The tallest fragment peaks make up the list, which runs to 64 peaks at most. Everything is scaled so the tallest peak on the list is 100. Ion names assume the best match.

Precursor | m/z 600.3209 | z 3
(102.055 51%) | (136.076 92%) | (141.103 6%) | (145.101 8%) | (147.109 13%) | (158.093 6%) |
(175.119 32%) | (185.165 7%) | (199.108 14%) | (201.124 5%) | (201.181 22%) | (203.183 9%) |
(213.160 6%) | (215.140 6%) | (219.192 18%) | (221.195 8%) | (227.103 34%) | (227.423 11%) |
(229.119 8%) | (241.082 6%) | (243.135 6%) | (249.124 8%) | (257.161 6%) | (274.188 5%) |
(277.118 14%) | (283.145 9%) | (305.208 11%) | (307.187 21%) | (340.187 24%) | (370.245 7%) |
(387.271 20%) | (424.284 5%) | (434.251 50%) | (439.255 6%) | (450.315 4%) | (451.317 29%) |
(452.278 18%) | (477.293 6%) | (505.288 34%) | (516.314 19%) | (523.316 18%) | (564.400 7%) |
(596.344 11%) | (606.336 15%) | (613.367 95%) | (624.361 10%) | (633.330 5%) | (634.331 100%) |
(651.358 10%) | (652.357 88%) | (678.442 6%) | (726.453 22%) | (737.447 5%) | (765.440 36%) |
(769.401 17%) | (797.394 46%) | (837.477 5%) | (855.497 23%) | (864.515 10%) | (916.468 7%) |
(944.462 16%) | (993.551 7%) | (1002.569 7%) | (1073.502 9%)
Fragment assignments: 175.119 [y1 +R], 274.188 [y2 +V], 387.271 [y3 +L], 516.314 [y4 +E], 613.367 [y5 +P], 307.187 [y5 2+], 726.453 [y6 +L], 855.497 [y7 +E], 1002.569 [y8 +F], 434.251 [b1 +[+304.2054]-E], 505.288 [b2 +A], 634.331 [b3 +E], 797.394 [b4 +Y], 944.462 [b5 +F], 1073.502 [b6 +E], 158.093 [y1-NH3], 257.161 [y2-NH3], 370.245 [y3-NH3], 596.344 [y5-NH3], 837.477 [y7-H2O], 477.293 [a2], 606.336 [a3], 769.401 [a4], 916.468 [a5], 185.165 [int(LV-CO)], 199.108 [int(PE-CO)], 213.160 [int(LV)], 215.140 [int(EL-CO)], 227.103 [int(PE)], 243.135 [int(EL)], 249.124 [int(FE-CO)], 277.118 [int(FE)], 340.187 [int(ELP)], 439.255 [int(PELV)], 102.055 [immonium E], 136.076 [immonium Y]
Leading candidate: [+304.2054]-EAEYFELPELVR (confidence 99%)
Mods: an iTRAQ 8-plex tag on the N-terminus
Share of listed intensity explained: 68%
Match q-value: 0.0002
Measured neutral mass: 1797.941 Da
Residues the ladder does not order: none
Likely co-fragmented peptide: [+304.2054]-FAEIVEENLK[+304.2054] (3+), giving 451.317 [y1], 523.316 [b2], 564.400 [y2], 652.357 [b3], 678.442 [y3], 765.440 [b4], 864.515 [b5], 993.551 [b6]

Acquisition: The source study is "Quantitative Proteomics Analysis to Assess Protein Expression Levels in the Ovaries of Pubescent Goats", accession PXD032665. The sample analysed here came from Capra hircus. Recorded for this sample: strain: Anhui white goat; material: ovary; itraq mix: prepubertal and pubertal ovaries. Peptides were generated by digestion with trypsin. Acquisition instrument: Q Exactive HF.